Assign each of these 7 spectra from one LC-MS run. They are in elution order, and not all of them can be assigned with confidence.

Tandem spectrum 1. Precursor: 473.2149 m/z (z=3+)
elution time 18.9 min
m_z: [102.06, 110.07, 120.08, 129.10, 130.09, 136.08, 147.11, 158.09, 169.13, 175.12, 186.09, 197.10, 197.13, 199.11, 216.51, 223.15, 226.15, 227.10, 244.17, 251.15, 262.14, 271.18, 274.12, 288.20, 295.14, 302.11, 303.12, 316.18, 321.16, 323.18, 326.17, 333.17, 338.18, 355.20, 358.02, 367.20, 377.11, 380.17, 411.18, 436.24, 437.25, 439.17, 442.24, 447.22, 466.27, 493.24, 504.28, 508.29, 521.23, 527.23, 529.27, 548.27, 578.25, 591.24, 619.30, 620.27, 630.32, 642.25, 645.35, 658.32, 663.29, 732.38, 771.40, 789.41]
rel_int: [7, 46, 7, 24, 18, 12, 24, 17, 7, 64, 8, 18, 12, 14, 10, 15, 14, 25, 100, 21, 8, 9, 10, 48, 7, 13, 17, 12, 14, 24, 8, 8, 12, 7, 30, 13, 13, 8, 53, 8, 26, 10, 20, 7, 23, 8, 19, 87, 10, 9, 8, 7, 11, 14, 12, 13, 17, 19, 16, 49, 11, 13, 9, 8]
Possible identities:
1) HIM[+15.9949]EDLDTNADK - 0.99
Peak annotations:
110.07 imm(H)
129.10 y_1-H2O
147.11 y_1
251.15 b_2
642.25 b_5
130.09 y_1-NH3
223.15 a_2
663.29 y_6
578.25 b_5-CH4SO
527.23 b_4
262.14 y_2
380.17 b_3-H2O
333.17 y_3
102.06 imm(E)
548.27 y_5
447.22 y_4

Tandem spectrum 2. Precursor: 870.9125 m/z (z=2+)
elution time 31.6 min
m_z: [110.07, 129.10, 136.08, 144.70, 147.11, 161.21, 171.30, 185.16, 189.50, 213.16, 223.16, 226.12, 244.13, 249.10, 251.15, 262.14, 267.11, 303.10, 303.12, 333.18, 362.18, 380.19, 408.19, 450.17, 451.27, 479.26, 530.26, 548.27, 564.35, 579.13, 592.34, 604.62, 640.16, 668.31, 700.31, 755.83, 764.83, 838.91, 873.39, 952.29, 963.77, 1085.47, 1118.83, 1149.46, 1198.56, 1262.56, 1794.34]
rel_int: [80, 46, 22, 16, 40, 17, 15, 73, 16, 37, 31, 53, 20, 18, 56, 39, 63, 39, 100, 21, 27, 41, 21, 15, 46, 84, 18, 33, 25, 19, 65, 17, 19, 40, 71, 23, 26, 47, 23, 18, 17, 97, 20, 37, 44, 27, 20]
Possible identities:
1) VIEHIM[+15.9949]ED[-18.0106]LDTNADK - 0.40
2) VIEHIM[+15.9949]EDLD[-18.0106]TNADK - 0.40
3) VIEHIM[+15.9949]EDLDT[-18.0106]NADK - 0.10
Localization is not certain.
Peak annotations (first sequence):
1085.47 y_10-CH4SO
479.26 b_4
110.07 imm(H)
185.16 a_2
700.31 y_12^2
592.34 b_5
267.11 internal EH
251.15 internal HI
838.91 precursor-CH4SO^2
129.10 y_1-H2O
451.27 a_4
1198.56 y_11-CH4SO
380.19 internal IEH
147.11 y_1
668.31 y_12-CH4SO^2
262.14 y_2
213.16 b_2
1149.46 y_10
548.27 y_5
223.16 internal HI-CO
1262.56 y_11
362.18 internal IEH-H2O
764.83 y_13^2
564.35 a_5
755.83 y_13-H2O^2
873.39 y_8
333.18 y_3
244.13 y_2-H2O
249.10 internal EH-H2O
530.26 y_5-H2O

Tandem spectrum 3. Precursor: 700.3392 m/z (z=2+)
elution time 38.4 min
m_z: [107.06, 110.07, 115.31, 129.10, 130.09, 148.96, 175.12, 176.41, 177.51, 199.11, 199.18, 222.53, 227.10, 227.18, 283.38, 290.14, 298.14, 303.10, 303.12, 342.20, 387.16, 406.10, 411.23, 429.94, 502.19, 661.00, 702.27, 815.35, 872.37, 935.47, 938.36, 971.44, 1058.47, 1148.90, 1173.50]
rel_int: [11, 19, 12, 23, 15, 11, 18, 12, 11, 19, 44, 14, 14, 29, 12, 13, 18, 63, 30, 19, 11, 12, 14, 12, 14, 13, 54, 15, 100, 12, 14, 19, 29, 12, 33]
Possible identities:
1) ILDSVGIEADD[-18.0106]DR - 0.80
2) ILDSVGIEAD[-18.0106]DDR - 0.05
Localization is not certain.
Peak annotations (first sequence):
872.37 y_8
702.27 y_6
199.18 a_2
1173.50 y_11
227.18 b_2
1058.47 y_10
342.20 b_3
971.44 y_9
175.12 y_1
815.35 y_7
411.23 b_4-H2O
502.19 y_4
290.14 y_2
387.16 y_3

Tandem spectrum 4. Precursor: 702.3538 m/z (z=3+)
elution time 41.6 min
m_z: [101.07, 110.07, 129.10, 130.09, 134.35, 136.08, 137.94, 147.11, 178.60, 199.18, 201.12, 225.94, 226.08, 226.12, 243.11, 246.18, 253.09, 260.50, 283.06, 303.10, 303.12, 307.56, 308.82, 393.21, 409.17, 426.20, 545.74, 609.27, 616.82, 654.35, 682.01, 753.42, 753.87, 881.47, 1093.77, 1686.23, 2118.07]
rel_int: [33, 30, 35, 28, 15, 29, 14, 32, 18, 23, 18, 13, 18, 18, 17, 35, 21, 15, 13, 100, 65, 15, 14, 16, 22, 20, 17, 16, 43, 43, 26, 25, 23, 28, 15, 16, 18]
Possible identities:
1) QNLSRSWHDVQVSSAYVK at M+1 - 0.45
2) QN[+0.9840]LSRSWHDVQVSSAYVK - 0.35
3) Q[+0.9840]NLSRSWHDVQVSSAYVK - 0.05
Deamidation and a 13C precursor both add about 1 Da.
Peak annotations (first sequence):
654.35 y_6
616.82 y_11^2
246.18 y_2
129.10 y_1-H2O
101.07 a_1
147.11 y_1
110.07 imm(H)
136.08 imm(Y)
881.47 y_8
130.09 y_1-NH3
753.42 y_7
409.17 internal SSAY
253.09 internal HD
426.20 b_4-NH3
201.12 internal LS
226.08 b_2-NH3
243.11 b_2

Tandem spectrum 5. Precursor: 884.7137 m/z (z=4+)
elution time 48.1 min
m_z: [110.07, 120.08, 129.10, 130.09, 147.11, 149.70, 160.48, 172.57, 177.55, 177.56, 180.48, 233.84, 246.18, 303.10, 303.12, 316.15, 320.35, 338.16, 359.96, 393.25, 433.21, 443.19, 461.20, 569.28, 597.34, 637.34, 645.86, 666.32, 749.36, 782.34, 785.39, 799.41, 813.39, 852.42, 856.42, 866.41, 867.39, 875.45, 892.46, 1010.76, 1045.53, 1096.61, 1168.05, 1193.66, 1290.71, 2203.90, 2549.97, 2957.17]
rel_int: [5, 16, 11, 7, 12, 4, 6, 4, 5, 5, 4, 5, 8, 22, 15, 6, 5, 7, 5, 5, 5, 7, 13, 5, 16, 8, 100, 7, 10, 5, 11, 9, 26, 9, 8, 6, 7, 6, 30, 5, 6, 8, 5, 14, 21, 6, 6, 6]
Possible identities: unassigned

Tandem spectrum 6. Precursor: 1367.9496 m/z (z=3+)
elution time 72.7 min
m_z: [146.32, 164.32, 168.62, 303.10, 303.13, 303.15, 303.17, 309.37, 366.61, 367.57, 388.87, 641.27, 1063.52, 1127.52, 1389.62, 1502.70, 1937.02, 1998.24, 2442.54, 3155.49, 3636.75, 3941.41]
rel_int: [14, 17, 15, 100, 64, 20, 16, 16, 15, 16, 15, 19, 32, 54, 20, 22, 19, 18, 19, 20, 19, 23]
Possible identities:
1) SLGQNPTEAELQDMINEVDADGNGTIDFPEFLTMM[+31.9898]AR - 0.20
2) SLGQNPTEAELQDMINEVDADGNGTIDFPEFLTM[+31.9898]MAR - 0.20
Localization is not certain.
Peak annotations (first sequence):
1127.52 y_9
1502.70 y_12
1389.62 y_11
641.27 y_5

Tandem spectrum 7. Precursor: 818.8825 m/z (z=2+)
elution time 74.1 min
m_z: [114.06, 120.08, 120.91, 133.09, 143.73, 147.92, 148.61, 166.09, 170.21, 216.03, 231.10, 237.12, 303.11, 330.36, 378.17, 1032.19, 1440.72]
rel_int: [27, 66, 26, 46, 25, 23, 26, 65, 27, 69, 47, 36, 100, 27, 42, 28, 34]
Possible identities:
1) TEFLSFM[+15.9949]NTELAAF - 0.90
Peak annotations:
120.08 imm(F)
166.09 y_1
231.10 b_2
378.17 b_3
237.12 y_2

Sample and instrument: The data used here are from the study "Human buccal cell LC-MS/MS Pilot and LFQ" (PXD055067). The sample was prepared from Homo sapiens. The peptides come from proteins digested with trypsin. These are HCD spectra acquired on Q Exactive HF-X.